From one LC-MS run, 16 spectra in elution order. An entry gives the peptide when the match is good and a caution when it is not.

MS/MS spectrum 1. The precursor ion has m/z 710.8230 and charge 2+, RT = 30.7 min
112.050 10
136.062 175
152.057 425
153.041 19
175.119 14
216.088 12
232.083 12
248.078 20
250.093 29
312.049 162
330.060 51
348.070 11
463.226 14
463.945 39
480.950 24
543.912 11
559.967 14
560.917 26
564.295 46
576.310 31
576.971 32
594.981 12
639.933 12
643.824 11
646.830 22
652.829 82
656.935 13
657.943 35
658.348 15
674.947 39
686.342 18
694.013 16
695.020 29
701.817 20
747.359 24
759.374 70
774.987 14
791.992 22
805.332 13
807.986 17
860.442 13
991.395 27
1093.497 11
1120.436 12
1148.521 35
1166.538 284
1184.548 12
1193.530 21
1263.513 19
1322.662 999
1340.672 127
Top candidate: [TMTpro]-SGDGGS[Phospho]LGSGSR
How sure: 90%
Other possibilities: -
Cleavages seen: 4 of 11; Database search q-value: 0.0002
Explained peaks: y1 at 175.119 | y5 at 463.226 | y6 at 576.310 | b3 at 564.295 | y9-H3PO4 at 759.374 | b6-H3PO4 at 747.359 | b7-H3PO4 at 860.442 | prec-H2O^2 at 701.817

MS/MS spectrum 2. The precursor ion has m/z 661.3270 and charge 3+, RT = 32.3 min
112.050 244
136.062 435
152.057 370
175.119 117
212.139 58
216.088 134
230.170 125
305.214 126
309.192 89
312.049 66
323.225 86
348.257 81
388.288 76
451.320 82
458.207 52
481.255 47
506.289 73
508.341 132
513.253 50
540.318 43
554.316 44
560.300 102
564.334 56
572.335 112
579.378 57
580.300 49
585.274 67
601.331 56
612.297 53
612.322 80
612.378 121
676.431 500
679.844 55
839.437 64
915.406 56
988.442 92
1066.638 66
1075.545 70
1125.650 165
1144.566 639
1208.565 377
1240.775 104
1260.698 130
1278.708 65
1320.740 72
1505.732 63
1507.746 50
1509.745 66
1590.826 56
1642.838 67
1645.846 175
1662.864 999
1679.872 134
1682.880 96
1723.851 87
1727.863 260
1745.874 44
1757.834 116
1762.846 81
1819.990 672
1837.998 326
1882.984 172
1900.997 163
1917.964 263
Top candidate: [TMTpro]-GM[Oxidation]DGTSRNS[Phospho]PAGK[TMTpro]
How sure: 80%
Other possibilities: [TMTpro]-GM[Oxidation]DGTS[Phospho]RNSPAGK[TMTpro], probability 5%; anything else, probability 15%
The peaks do not settle the modification site.
Explained peaks (first sequence): y1 at 451.320 | y2 at 508.341 | y3 at 579.378 | y4 at 676.431 | y10^2 at 679.844 | b7^2 at 513.253 | y10-H3PO4 at 1260.698 | b3-CH4SO at 560.300 | b8-CH4SO at 1075.545 | b9-H3PO4 at 1208.565 | intact tag at 305.214

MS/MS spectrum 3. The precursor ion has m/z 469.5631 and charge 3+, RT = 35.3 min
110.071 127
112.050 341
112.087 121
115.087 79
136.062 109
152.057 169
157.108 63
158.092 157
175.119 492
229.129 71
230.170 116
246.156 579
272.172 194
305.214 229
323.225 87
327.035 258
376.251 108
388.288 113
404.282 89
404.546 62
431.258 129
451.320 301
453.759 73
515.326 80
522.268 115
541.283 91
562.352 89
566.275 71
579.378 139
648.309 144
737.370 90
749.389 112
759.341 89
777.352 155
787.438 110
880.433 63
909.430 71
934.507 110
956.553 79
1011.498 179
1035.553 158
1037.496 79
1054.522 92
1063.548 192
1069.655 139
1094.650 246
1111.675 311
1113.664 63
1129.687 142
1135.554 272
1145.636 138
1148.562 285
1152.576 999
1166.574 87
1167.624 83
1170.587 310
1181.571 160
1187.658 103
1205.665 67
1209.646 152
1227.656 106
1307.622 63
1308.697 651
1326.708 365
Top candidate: [TMTpro]-AREGS[Phospho]FEAR
How sure: 99%
Other possibilities: -
Cleavages seen: 4 of 8; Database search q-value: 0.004
Explained peaks: y1 at 175.119 | y2 at 246.156 | y4 at 522.268 | b1 at 376.251 | y1-H2O at 157.108 | y1-NH3 at 158.092 | y2-NH3 at 229.129 | y6-H3PO4 at 648.309 | y7-H3PO4 at 777.352 | b2-NH3 at 515.326 | b5-H3PO4 at 787.438 | b6-H3PO4 at 934.507 | b7-H3PO4 at 1063.548 | imm R-NH3 at 112.087 | intact tag at 305.214

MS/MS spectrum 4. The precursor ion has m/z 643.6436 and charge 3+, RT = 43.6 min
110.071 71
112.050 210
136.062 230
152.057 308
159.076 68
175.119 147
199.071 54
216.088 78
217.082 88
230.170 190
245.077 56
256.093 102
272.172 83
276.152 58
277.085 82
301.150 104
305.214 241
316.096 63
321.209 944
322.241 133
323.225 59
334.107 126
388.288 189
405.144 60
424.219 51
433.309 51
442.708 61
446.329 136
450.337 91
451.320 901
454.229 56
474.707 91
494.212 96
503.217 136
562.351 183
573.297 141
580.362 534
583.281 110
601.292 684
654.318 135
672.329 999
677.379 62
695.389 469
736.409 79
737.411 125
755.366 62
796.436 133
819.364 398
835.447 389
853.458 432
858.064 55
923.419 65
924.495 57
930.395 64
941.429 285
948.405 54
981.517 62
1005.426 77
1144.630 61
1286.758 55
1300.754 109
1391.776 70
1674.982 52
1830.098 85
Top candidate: [Acetyl]-M[Oxidation]SGS[Phospho]K[TMTpro]AESEEK[TMTpro]
How sure: 85%
Other possibilities: [Acetyl]-M[Oxidation]SGSK[TMTpro]AES[Phospho]EEK[TMTpro], probability 10%
The peaks do not settle the modification site.
Cleavages seen: 5 of 10
Explained peaks (first sequence): y1 at 451.320 | y2 at 580.362 | y4 at 796.436 | b2 at 277.085 | b3 at 334.107 | y1-H2O at 433.309 | y2-H2O at 562.351 | b3-H2O at 316.096 | b6-NH3^2 at 494.212 | intact tag at 305.214

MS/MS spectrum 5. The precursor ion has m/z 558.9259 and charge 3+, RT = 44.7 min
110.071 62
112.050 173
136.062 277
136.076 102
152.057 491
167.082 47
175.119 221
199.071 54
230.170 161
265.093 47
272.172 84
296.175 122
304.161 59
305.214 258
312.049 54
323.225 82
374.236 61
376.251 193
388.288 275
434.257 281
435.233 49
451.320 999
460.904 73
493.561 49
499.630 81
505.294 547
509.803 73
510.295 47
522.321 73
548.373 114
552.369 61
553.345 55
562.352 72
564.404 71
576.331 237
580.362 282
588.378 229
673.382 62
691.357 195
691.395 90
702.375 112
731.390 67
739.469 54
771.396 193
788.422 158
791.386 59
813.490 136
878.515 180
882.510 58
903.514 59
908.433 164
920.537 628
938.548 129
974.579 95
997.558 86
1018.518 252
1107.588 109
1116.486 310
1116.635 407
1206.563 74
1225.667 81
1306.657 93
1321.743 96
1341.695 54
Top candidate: [TMTpro]-AES[Phospho]QS[Phospho]QEK[TMTpro]
How sure: 99%
Other possibilities: -
Cleavages seen: 4 of 7; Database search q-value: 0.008
Explained peaks: y1 at 451.320 | y2 at 580.362 | b1 at 376.251 | b2 at 505.294 | y2-H2O at 562.352 | y3-NH3 at 691.395 | b4-H3PO4 at 702.375 | intact tag at 305.214

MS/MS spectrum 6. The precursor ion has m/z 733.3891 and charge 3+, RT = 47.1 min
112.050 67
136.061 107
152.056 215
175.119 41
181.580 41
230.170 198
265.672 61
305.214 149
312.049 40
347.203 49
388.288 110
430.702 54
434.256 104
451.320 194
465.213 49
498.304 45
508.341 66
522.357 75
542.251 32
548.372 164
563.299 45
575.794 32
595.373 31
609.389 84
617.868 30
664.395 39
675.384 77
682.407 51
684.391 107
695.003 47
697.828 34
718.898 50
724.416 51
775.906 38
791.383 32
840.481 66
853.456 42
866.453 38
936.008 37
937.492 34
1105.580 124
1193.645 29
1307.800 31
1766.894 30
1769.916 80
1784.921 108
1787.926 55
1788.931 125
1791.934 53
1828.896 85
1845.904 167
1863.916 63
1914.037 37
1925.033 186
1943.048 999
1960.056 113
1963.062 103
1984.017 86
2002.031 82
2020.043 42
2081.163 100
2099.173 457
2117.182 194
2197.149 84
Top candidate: [TMTpro]-EEK[TMTpro]PAAS[Phospho]DSSGK[TMTpro]
How sure: 55%
Other possibilities: [TMTpro]-EEK[TMTpro]PAASDS[Phospho]SGK[TMTpro], probability 35%
The peaks do not settle the modification site.
Explained peaks (first sequence): y1 at 451.320 | y2 at 508.341 | y3 at 595.373 | y4 at 682.407 | b1 at 434.256 | b2 at 563.299 | b3^2 at 498.304 | b6^2 at 617.868 | y4-H2O at 664.395 | y6-H3PO4 at 866.453 | y7-H3PO4 at 937.492 | y9-H3PO4 at 1105.580 | intact tag at 305.214

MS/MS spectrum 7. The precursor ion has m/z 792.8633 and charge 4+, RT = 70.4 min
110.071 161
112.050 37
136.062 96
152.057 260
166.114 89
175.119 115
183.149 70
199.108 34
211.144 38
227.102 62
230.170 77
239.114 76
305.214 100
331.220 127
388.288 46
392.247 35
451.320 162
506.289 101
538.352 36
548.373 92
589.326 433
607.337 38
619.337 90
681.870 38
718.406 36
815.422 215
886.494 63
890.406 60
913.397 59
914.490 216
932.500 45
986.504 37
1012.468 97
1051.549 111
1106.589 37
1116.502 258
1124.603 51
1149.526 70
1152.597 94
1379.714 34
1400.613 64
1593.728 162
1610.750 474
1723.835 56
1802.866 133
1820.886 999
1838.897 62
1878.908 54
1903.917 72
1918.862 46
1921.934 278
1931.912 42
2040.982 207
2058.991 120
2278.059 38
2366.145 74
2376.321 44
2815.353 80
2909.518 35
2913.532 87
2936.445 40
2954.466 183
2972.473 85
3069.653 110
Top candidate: [TMTpro]-SNT[Phospho]PEVHTPLPISQS[Phospho]PENESNDRR
How sure: 80%
Other possibilities: [TMTpro]-SNT[Phospho]PEVHTPLPIS[Phospho]QSPENESNDRR, probability 15%
The peaks do not settle the modification site.
Explained peaks (first sequence): y1 at 175.119 | y2 at 331.220 | y2^2 at 166.114 | y7 at 890.406 | y9 at 1116.502 | y16 at 1918.862 | b1 at 392.247 | b2 at 506.289 | b5 at 913.397 | b6 at 1012.468 | b7 at 1149.526 | y12-H3PO4 at 1400.613 | y14-H3PO4 at 1610.750 | y15-H3PO4 at 1723.835 | y16-H3PO4 at 1820.886 | y17-H3PO4 at 1921.934 | y18-H3PO4 at 2058.991 | b3-H3PO4 at 589.326 | b5-H3PO4 at 815.422 | b6-H3PO4 at 914.490 | b7-H3PO4 at 1051.549 | b8-H3PO4 at 1152.597 | b10-H3PO4^2 at 681.870 | int. PL-CO at 183.149 | int. TP at 199.108 | int. PL at 211.144 | int. PE at 227.102 | int. HT at 239.114 | imm H at 110.071 | intact tag at 305.214

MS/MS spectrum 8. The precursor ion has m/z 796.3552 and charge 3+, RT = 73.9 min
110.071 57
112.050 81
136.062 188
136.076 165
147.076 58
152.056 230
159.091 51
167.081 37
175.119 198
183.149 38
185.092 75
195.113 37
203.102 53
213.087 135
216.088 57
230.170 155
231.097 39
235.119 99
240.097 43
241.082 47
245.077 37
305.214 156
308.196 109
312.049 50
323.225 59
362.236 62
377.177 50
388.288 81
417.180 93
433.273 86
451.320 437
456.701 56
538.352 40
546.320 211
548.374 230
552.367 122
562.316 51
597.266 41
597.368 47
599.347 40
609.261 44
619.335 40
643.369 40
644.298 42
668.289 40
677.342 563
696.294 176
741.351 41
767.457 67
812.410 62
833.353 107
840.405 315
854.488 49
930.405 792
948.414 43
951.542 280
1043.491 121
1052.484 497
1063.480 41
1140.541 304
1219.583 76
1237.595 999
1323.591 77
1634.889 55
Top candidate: [TMTpro]-GAEDYPDPPLPHSYS[Phospho]SDR
How sure: 85%
Other possibilities: [TMTpro]-GAEDYPDPPLPHS[Phospho]YSSDR, probability 10%
The peaks do not settle the modification site.
Cleavages seen: 8 of 17
Explained peaks (first sequence): y1 at 175.119 | y3 at 377.177 | y11^2 at 668.289 | b1 at 362.236 | b2 at 433.273 | b3 at 562.316 | b4 at 677.342 | b5 at 840.405 | b7 at 1052.484 | y5-H3PO4 at 609.261 | y6-H3PO4 at 696.294 | y7-H3PO4 at 833.353 | y7-H3PO4^2 at 417.180 | y8-H3PO4 at 930.405 | y9-H3PO4 at 1043.491 | y10-H3PO4 at 1140.541 | y11-H3PO4 at 1237.595 | a5 at 812.410 | int. PD-CO at 185.092 | int. PP at 195.113 | int. PD at 213.087 | int. PH at 235.119 | int. ED at 245.077 | int. PPL at 308.196 | imm H at 110.071 | imm Y at 136.076 | intact tag at 305.214

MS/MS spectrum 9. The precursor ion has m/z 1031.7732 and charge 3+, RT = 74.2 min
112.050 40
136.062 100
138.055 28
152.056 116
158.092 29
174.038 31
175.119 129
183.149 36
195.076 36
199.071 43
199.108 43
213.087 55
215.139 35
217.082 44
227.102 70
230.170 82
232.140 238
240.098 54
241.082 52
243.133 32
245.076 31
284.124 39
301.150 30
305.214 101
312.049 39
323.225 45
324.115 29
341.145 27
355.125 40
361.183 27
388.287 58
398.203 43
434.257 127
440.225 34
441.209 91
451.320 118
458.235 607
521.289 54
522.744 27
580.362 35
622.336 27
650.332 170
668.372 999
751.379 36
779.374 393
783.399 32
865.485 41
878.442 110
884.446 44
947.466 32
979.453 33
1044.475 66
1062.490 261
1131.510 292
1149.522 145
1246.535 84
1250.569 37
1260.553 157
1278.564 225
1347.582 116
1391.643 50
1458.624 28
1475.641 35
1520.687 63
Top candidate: [TMTpro]-ESEEVS[Phospho]DSELEQTDSC[Carbamidomethyl]TDPLPEGR
How sure: 70%
Other possibilities: [TMTpro]-ESEEVSDS[Phospho]ELEQTDSC[Carbamidomethyl]TDPLPEGR, probability 30%
The peaks do not settle the modification site.
Explained peaks (first sequence): y1 at 175.119 | y2 at 232.140 | y3 at 361.183 | y4 at 458.235 | y6 at 668.372 | y7 at 783.399 | y8 at 884.446 | y9 at 1044.475 | y9^2 at 522.744 | y10 at 1131.510 | y11 at 1246.535 | y12 at 1347.582 | y13 at 1475.641 | b1 at 434.257 | b2 at 521.289 | b3 at 650.332 | b4 at 779.374 | b5 at 878.442 | y1-NH3 at 158.092 | y4-H2O at 440.225 | y4-NH3 at 441.209 | y13-NH3 at 1458.624 | b6-H3PO4 at 947.466 | b7-H3PO4 at 1062.490 | b8-H3PO4 at 1149.522 | b9-H3PO4 at 1278.564 | b10-H3PO4 at 1391.643 | b11-H3PO4 at 1520.687 | a3 at 622.336 | a4 at 751.379 | int. SE-H2O at 199.071 | int. PE-CO at 199.108 | int. DP at 213.087 | int. EL-CO at 215.139 | int. SE at 217.082 | int. PE at 227.102 | int. EL at 243.133 | int. PEG at 284.124 | intact tag at 305.214

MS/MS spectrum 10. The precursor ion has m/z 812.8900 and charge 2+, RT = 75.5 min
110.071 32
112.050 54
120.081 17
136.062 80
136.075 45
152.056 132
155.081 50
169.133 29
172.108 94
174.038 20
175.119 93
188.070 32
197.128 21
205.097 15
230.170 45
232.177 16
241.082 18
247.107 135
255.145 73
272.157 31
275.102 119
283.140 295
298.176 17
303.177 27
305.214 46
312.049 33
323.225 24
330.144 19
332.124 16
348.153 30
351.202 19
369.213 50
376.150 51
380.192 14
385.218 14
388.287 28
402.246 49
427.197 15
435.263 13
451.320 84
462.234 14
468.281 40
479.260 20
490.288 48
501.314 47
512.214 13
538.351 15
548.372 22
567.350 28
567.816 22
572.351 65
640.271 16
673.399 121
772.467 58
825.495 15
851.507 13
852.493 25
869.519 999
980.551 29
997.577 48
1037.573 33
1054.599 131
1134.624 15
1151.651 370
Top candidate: [Acetyl]-S[Phospho]YTPGQPVTAVVQR
How sure: 50%
Other possibilities: [Acetyl]-SYT[Phospho]PGQPVTAVVQR, probability 50%
The peaks do not settle the modification site.
Explained peaks (first sequence): y1 at 175.119 | y2 at 303.177 | y3 at 402.246 | y4 at 501.314 | y5 at 572.351 | y6 at 673.399 | y7 at 772.467 | y8 at 869.519 | y8^2 at 435.263 | y9 at 997.577 | y10 at 1054.599 | y11 at 1151.651 | y3-NH3 at 385.218 | y8-H2O at 851.507 | y8-NH3 at 852.493 | y9-NH3 at 980.551 | y9-H2O^2 at 490.288 | y10-NH3 at 1037.573 | y11-NH3 at 1134.624 | y11-NH3^2 at 567.816 | b2-H3PO4 at 275.102 | b3-H3PO4 at 376.150 | int. PG at 155.081 | int. PV-CO at 169.133 | int. PV at 197.128 | int. PGQ at 283.140 | int. PVT at 298.176 | int. PVTA at 369.213 | int. PGQP at 380.192 | int. PVTAV at 468.281 | int. PGQPV at 479.260 | int. PVTAVV at 567.350 | imm Y at 136.075

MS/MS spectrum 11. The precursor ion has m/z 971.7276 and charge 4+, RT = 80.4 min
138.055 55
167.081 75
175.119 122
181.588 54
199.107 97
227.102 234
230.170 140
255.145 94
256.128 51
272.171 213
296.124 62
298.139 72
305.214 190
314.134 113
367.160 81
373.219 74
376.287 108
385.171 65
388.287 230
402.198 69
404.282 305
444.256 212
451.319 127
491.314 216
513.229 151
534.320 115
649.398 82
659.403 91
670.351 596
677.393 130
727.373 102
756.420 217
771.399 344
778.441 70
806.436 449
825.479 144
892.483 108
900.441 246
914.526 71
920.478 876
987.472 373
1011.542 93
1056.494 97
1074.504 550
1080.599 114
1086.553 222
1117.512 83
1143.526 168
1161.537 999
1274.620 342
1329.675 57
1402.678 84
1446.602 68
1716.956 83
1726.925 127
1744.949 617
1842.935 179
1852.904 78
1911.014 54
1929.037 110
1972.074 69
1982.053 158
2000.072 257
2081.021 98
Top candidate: [TMTpro]-VSWENPS[Phospho]PEK[TMTpro]PSAPESAQLSSSETPEATPR
How sure: 98%
Other possibilities: -
Cleavages seen: 18 of 29; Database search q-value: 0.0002
Explained peaks: y1 at 175.119 | y2 at 272.171 | y3 at 373.219 | y4 at 444.256 | y6 at 670.351 | y7 at 771.399 | y8 at 900.441 | y9 at 987.472 | y10 at 1074.504 | y11 at 1161.537 | y12 at 1274.620 | y13 at 1402.678 | b1 at 404.282 | b2 at 491.314 | b3 at 677.393 | b4 at 806.436 | b5 at 920.478 | b10 at 1842.935 | y2-NH3 at 255.145 | y10-H2O at 1056.494 | y11-H2O at 1143.526 | b7-H3PO4 at 1086.553 | b10-H3PO4 at 1744.949 | b12-H3PO4 at 1929.037 | b13-H3PO4 at 2000.072 | b13-NH3 at 2081.021 | a1 at 376.287 | a3 at 649.398 | a4 at 778.441 | a5 at 892.483 | int. TP at 199.107 | int. PE at 227.102 | int. PSA at 256.128 | int. PES-H2O at 296.124 | int. APE at 298.139 | int. PES at 314.134 | int. SAPE at 385.171 | int. PESAQ at 513.229 | int. PEK[TMTpro] at 659.403 | int. PEK[TMTpro]PSA at 914.526 | intact tag at 305.214

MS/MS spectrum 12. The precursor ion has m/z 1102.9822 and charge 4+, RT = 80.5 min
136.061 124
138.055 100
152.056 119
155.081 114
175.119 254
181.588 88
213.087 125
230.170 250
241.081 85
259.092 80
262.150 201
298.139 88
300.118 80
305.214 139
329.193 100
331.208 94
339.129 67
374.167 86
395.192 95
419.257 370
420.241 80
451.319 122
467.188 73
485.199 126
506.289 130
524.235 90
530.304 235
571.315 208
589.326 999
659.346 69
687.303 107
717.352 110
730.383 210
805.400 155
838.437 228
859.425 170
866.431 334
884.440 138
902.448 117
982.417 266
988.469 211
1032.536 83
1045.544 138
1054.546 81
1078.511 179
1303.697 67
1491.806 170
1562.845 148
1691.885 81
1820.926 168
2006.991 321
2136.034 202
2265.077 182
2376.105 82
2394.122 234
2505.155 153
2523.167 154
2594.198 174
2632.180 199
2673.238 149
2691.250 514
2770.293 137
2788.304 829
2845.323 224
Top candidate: [TMTpro]-NST[Phospho]PSEPDS[Phospho]GQGPPAEEEEGEEEAAK[TMTpro]EEAEAQGVR
How sure: 70%
Other possibilities: [TMTpro]-NST[Phospho]PS[Phospho]EPDSGQGPPAEEEEGEEEAAK[TMTpro]EEAEAQGVR, probability 25%
The peaks do not settle the modification site.
Explained peaks (first sequence): y1 at 175.119 | y3 at 331.208 | y5 at 530.304 | y6 at 659.346 | y7 at 730.383 | y8 at 859.425 | y9 at 988.469 | y11 at 1491.806 | y12 at 1562.845 | y13 at 1691.885 | y14 at 1820.926 | y16 at 2006.991 | y17 at 2136.034 | y18 at 2265.077 | y19 at 2394.122 | y20 at 2523.167 | y21 at 2594.198 | y22 at 2691.250 | y23 at 2788.304 | y24 at 2845.323 | b1 at 419.257 | b2 at 506.289 | b3 at 687.303 | y19-H2O at 2376.105 | y20-H2O at 2505.155 | y22-H2O at 2673.238 | y23-H2O at 2770.293 | b3-H3PO4 at 589.326 | b6-H3PO4 at 902.448 | b6-H2O at 982.417 | int. GP at 155.081 | int. PD at 213.087 | int. EE-H2O at 241.081 | int. EE at 259.092 | int. PAE at 298.139 | int. PPAE at 395.192 | int. PPAEE at 524.235 | intact tag at 305.214

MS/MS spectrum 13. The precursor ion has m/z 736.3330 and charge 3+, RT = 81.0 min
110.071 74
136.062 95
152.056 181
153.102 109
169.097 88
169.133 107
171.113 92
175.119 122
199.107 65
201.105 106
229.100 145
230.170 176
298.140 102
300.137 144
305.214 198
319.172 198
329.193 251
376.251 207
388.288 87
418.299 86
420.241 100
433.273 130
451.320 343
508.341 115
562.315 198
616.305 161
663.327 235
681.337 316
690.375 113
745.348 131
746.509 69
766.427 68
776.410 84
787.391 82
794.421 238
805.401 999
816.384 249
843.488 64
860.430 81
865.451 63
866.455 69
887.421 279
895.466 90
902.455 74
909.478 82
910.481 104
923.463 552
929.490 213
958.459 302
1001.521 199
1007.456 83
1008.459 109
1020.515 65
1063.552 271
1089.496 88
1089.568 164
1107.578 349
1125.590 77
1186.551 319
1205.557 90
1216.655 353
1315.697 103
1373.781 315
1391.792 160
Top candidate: [TMTpro]-DSSSLEPMAAAELS[Phospho]DSGR
How sure: 98%
Other possibilities: -
Cleavages seen: 7 of 17; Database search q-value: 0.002
Explained peaks: y1 at 175.119 | y3 at 319.172 | b1 at 420.241 | b4 at 681.337 | b5 at 794.421 | b6 at 923.463 | b7 at 1020.515 | y6-H3PO4 at 616.305 | y7-H3PO4 at 745.348 | y8-H3PO4 at 816.384 | y9-H3PO4 at 887.421 | y10-H3PO4 at 958.459 | y11-H3PO4 at 1089.496 | y12-H3PO4 at 1186.551 | b4-H2O at 663.327 | b5-H2O at 776.410 | a5 at 766.427 | a6 at 895.466 | int. PMA at 300.137 | intact tag at 305.214

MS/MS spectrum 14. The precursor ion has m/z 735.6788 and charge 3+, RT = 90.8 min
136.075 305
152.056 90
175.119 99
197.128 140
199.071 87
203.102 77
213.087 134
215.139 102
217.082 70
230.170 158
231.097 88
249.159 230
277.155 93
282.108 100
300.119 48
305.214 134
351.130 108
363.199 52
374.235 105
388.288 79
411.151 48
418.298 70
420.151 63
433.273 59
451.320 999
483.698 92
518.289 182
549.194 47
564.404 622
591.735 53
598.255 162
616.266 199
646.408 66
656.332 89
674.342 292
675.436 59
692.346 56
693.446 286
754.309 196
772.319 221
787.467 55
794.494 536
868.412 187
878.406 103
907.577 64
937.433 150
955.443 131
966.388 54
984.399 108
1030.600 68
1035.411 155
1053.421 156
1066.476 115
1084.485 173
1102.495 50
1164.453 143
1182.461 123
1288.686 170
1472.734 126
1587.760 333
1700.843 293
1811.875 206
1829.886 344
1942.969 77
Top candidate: [TMTpro]-S[Phospho]GSSS[Phospho]PDSEITELK[TMTpro]
How sure: 70%
Other possibilities: [TMTpro]-S[Phospho]GSS[Phospho]SPDSEITELK[TMTpro], probability 15%; [TMTpro]-SGS[Phospho]SS[Phospho]PDSEITELK[TMTpro], probability 10%
The peaks do not settle the modification site.
Explained peaks (first sequence): y1 at 451.320 | y2 at 564.404 | y3 at 693.446 | y4 at 794.494 | y5 at 907.577 | b3 at 616.266 | y3-H2O at 675.436 | b3-H3PO4 at 518.289 | b3-H2O at 598.255 | b5-H3PO4 at 772.319 | b7-H3PO4 at 984.399 | int. PDS-H2O at 282.108 | int. PDS at 300.119 | intact tag at 305.214

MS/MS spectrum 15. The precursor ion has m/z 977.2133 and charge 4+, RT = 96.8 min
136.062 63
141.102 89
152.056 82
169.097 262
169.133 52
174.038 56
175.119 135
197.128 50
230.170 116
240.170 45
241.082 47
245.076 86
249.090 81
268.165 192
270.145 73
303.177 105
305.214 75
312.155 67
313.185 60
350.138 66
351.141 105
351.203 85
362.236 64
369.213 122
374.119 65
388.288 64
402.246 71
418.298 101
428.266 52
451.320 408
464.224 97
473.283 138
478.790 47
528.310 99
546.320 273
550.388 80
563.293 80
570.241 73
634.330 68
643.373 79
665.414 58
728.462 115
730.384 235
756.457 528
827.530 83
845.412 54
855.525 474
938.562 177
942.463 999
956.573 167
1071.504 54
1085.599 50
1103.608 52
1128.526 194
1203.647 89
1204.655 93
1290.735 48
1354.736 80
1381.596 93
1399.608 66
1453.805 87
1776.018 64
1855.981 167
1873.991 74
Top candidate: [TMTpro]-GPSPLVTM[Oxidation]T[Phospho]PAVPAVTPVDEESSDGEPDQEAVQR
How sure: 40%
Other possibilities: [TMTpro]-GPSPLVTM[Oxidation]TPAVPAVTPVDEES[Phospho]SDGEPDQEAVQR, probability 25%; [TMTpro]-GPSPLVTM[Oxidation]TPAVPAVTPVDEESS[Phospho]DGEPDQEAVQR, probability 20%; [TMTpro]-GPSPLVTM[Oxidation]TPAVPAVT[Phospho]PVDEESSDGEPDQEAVQR, probability 10%
The peaks do not settle the modification site.
Explained peaks (first sequence): y1 at 175.119 | y2 at 303.177 | y3 at 402.246 | y4 at 473.283 | y6 at 730.384 | y7 at 845.412 | y8 at 942.463 | y9 at 1071.504 | y10 at 1128.526 | b1 at 362.236 | b3 at 546.320 | b4 at 643.373 | b5 at 756.457 | b6 at 855.525 | b7 at 956.573 | b8 at 1103.608 | y13-H2O at 1399.608 | b3-H2O at 528.310 | b7-H2O at 938.562 | b8-H2O at 1085.599 | b11-H3PO4 at 1354.736 | b12-H3PO4 at 1453.805 | b16-CH4SO at 1855.981 | a5 at 728.462 | a6 at 827.530 | int. PA-CO at 141.102 | int. PA at 169.097 | int. VP-CO at 169.133 | int. VP at 197.128 | int. DE at 245.076 | int. TM[Oxidation] at 249.090 | int. PAV at 268.165 | int. PVD at 312.155 | int. PAVT at 369.213 | int. DEE at 374.119 | int. PVDEE at 570.241 | intact tag at 305.214

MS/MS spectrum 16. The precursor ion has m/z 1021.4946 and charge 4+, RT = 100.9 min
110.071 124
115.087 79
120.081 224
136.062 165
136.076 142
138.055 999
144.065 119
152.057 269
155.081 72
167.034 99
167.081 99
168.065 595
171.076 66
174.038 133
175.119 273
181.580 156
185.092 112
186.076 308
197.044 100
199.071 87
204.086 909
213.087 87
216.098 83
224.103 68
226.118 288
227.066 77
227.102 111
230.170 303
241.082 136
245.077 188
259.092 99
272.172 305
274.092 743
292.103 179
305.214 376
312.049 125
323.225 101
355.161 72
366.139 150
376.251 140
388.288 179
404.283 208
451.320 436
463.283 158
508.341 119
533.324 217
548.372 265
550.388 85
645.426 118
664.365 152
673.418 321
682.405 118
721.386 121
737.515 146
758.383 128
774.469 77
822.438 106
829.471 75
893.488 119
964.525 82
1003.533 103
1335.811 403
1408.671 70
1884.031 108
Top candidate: [TMTpro]-ASPITNDGEDEFVPSDGLDK[TMTpro]DEY[Phospho]AFSSGK[TMTpro]
How sure: 85%
Other possibilities: [TMTpro]-ASPITNDGEDEFVPS[Phospho]DGLDK[TMTpro]DEYAFSSGK[TMTpro], probability 5%
The peaks do not settle the modification site.
Cleavages seen: 9 of 28
Explained peaks (first sequence): y1 at 451.320 | y2 at 508.341 | y4 at 682.405 | y5 at 829.471 | b1 at 376.251 | b2 at 463.283 | b4 at 673.418 | b5 at 774.469 | b7 at 1003.533 | a4 at 645.426 | imm F at 120.081 | imm Y at 136.076 | intact tag at 305.214

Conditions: Material from Mus musculus was analysed. Sample conditions: material: chondrocytes; extract: phosphopeptide enriched (Fe-NTA); fraction: 06. Cleavage enzyme: trypsin. The data come from Orbitrap Fusion Lumos.